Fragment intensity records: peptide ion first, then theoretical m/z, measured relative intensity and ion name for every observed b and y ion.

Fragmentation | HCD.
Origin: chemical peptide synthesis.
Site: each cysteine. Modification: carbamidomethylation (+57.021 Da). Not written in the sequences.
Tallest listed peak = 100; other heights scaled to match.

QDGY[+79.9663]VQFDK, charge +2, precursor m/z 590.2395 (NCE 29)
147.113	36	y1
244.093	14	b2
262.140	61	y2
301.114	1	b3
409.208	100	y3
468.697	27	y7^2
526.210	3	y8^2
537.267	62	y4
544.144	4	b4
636.335	92	y5
643.212	9	b5
771.271	1	b6
879.365	19	y6
918.339	1	b7
936.386	57	y7
1033.366	6	b8
1051.413	28	y8

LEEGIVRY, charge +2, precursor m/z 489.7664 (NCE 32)
182.081	4	y1
243.134	34	b2
338.182	11	y2
372.177	2	b3
399.229	1	b7^2
429.198	2	b4
437.251	21	y3
550.335	5	y4
607.356	46	y5
736.399	100	y6
865.441	35	y7

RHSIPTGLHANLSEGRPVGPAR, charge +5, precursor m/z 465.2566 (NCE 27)
147.587	3	b2^2
175.119	3	y1
191.103	9	b3^2
247.645	7	b4^2
294.167	7	b2
381.199	33	b3
405.241	11	y8^2
462.253	2	b13^3
469.762	4	y9^2
487.595	10	y14^3
494.283	26	b4
500.278	2	b9^2
513.278	13	y10^2
525.290	2	y15^3
544.297	15	y16^3
569.820	7	y11^2
577.980	29	y17^3
592.818	2	b11^2
596.352	4	y6
610.331	100	y18^3
626.841	15	y12^2
649.360	2	b12^2
662.360	14	y13^2
730.889	14	y14^2
787.432	3	y15^2
815.942	8	y16^2
866.466	5	y17^2

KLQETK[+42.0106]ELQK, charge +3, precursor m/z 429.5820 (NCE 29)
147.113	61	y1
242.186	20	b2
259.153	3	y4^2
275.171	33	y2
344.205	15	y5^2
370.245	34	b3
385.724	2	b6^2
388.255	45	y3
394.729	7	y6^2
499.287	71	b4
517.298	100	y4
600.335	30	b5
687.404	63	y5
770.441	14	b6
788.451	10	y6
899.483	23	b7
1012.567	3	b8

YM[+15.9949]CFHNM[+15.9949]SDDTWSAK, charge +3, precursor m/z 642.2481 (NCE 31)
147.113	51	y1
218.150	42	y2
305.182	67	y3
311.106	44	b2
378.136	7	b5^2
435.157	24	b6^2
471.137	10	b3
491.261	25	y4
508.675	5	b7^2
552.191	3	b8^2
585.740	5	y10^2
592.309	43	y5
609.704	4	b9^2
618.205	3	b4
654.270	48	y11^2
667.218	7	b10^2
707.336	27	y6
717.742	5	b11^2
727.804	23	y12^2
755.264	8	b5
807.819	100	y13^2
822.363	28	y7
854.297	2	b13^2
869.307	3	b6
881.337	51	y14^2
909.395	49	y8
1056.430	12	y9
1170.473	21	y10
1307.532	5	y11
1434.476	3	b11

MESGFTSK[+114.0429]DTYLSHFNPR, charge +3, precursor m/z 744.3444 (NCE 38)
175.119	33	y1
261.090	37	b2
272.172	44	y2
335.675	15	y5^2
348.122	8	b3
379.191	5	y6^2
386.215	28	y3
533.283	53	y4
567.788	4	y9^2
625.302	9	y10^2
670.342	48	y5
757.374	100	y6
789.887	5	y12^2
870.458	58	y7
1033.521	37	y8
1134.569	42	y9
1249.596	52	y10
1491.734	7	y11
1578.766	8	y12